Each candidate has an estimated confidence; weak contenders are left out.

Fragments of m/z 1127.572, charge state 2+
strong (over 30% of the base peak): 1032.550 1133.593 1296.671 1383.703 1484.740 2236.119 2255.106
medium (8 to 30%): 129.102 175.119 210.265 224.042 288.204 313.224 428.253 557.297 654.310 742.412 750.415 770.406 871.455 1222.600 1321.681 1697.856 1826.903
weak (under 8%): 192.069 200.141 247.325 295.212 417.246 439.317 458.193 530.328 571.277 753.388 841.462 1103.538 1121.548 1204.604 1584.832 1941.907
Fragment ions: [(175.119, "y1"), (288.204, "y2"), (417.246, "y3"), (530.328, "y4"), (750.415, "y6"), (1032.550, "y9"), (1133.593, "y10"), (1296.671, "y11"), (1383.703, "y12"), (1484.740, "y13"), (1697.856, "y15"), (1826.903, "y16"), (1941.907, "y17"), (200.141, "b2"), (313.224, "b3"), (428.253, "b4"), (557.297, "b5"), (770.406, "b7"), (871.455, "b8"), (1121.548, "b10"), (1222.600, "b11"), (295.212, "b3-18"), (654.310, "b6-17"), (753.388, "b7-17"), (1103.538, "b10-18"), (1204.604, "b11-18"), (742.412, "a7")]
Proposed peptides:
1. KAIDENVTSYTPNAGYLELR 0.99
Modified residues: none | Explained intensity: 69% | Backbone bonds with an ion: 14 of 19 | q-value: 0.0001 | Protein match: Probable N-acetyl-LL-diaminopimelate aminotransferase (dapX, P16524) | Residues: 52-71 | Protein's organism: Bacillus subtilis | Neutral mass: 2253.129 Da | Order taken from the database: K1-A2, N6-V7, P12-A14, G15-Y16

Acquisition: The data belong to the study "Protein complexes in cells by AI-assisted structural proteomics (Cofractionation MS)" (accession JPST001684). Material from Bacillus subtilis subsp. subtilis str. 168 was analysed. The sample: strain: 168. The digestion used trypsin. Measured on Q Exactive.